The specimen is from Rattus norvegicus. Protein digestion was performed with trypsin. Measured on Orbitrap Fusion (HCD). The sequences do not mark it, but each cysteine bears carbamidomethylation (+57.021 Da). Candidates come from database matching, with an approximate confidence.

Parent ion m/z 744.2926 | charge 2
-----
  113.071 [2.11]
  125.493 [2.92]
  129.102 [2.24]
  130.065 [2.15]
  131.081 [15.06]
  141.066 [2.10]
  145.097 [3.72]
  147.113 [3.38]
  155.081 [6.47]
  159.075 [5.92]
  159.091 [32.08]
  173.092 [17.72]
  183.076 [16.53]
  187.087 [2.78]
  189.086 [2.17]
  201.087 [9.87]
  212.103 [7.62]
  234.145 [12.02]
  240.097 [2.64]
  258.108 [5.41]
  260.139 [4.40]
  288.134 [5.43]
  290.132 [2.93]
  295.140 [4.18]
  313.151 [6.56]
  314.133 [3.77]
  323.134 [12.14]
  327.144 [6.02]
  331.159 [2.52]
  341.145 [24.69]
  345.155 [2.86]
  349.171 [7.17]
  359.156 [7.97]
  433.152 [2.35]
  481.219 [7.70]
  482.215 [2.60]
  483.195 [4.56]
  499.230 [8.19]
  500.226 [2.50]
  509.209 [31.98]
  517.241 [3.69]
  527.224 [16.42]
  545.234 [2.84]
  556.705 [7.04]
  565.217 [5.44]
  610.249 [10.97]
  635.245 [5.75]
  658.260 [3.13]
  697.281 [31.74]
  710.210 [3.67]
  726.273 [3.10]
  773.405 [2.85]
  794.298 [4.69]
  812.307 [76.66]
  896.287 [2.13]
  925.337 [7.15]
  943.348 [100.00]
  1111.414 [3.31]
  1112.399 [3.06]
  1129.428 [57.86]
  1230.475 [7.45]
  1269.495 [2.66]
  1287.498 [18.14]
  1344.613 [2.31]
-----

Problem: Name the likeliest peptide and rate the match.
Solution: EAGTWMDSTCDSK, probability 99%

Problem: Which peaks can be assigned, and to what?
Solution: y1+ (147.113); y2+ (234.145); y3+ (349.171); y5+ (610.249); y6+ (697.281); y7+ (812.307); y8+ (943.348); y9+ (1129.428); y9++ (565.217); y10+ (1230.475); y11+ (1287.498); b2+ (201.087); b3+ (258.108); b4+ (359.156); b5+ (545.234); y1-H2O+ (129.102); y3-H2O+ (331.159); y7-H2O+ (794.298); y8-H2O+ (925.337); y9-H2O+ (1111.414); y9-NH3+ (1112.399); y9-NH3++ (556.705); y11-H2O+ (1269.495); y11-H2O++ (635.245); b2-H2O+ (183.076); b3-H2O+ (240.097); b4-H2O+ (341.145); b5-H2O+ (527.224); b6-H2O+ (658.260); a2+ (173.092); a5+ (517.241); int(GT-CO) (131.081); int(GT-H2O) (141.066); int(GT) (159.075); int(ST) (189.086); int(TW-CO) (260.139); int(TW) (288.134); int(GTW-H2O) (327.144); int(GTW) (345.155); int(WMD) (433.152); imm. W (159.091)

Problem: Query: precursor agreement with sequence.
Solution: The mass error is +0.1 ppm, as the calculated m/z is 744.2925.

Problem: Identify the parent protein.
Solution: Macrophage mannose receptor 1 (Mrc1, D3ZD31), residues 1068 to 1080.

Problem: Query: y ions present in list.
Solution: y1, y2, y3, y5, y6, y7, y8, y9, y10 and y11.